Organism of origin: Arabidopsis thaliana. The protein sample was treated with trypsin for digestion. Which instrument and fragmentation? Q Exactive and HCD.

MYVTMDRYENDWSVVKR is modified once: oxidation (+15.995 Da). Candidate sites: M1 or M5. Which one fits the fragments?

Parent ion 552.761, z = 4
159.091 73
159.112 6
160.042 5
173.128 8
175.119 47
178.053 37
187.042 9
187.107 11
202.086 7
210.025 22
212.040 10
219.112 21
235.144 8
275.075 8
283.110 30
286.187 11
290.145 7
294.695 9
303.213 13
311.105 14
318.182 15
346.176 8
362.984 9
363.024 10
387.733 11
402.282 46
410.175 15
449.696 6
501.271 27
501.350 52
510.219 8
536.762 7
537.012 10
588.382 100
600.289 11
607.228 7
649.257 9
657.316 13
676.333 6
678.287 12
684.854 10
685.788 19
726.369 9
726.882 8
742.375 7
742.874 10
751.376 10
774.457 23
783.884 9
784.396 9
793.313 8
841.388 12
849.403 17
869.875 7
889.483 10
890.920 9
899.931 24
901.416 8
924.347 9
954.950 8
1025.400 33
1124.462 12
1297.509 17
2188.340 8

M1 is the modified position, so the peptide reads M[Oxidation]YVTMDRYENDWSVVKR. Looking at b3 at 410.175, y13++ at 849.403 and y14++ at 899.931, the match is with M1, not with M5.

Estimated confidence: very strong, 99%
Assigned peaks: Imm-W = 159.091 | int. SV-CO = 159.112 | y1 = 175.119 | int. SV = 187.107 | a2 = 283.110 | y2-NH3 = 286.187 | y5++ = 294.695 | y2 = 303.213 | b2 = 311.105 | b3-CH4SO = 346.176 | y6++ = 387.733 | y3 = 402.282 | b3 = 410.175 | y4 = 501.350 | p-CH4SO++++ = 536.762 | p-CH4SO++++ M+1 = 537.012 | y5 = 588.382 | y14+++ = 600.289 | y11++ = 726.369 | y6 = 774.457 | y12++ = 783.884 | y13++ = 849.403 | y7 = 889.483 | y14-H2O++ = 890.920 | y14++ = 899.931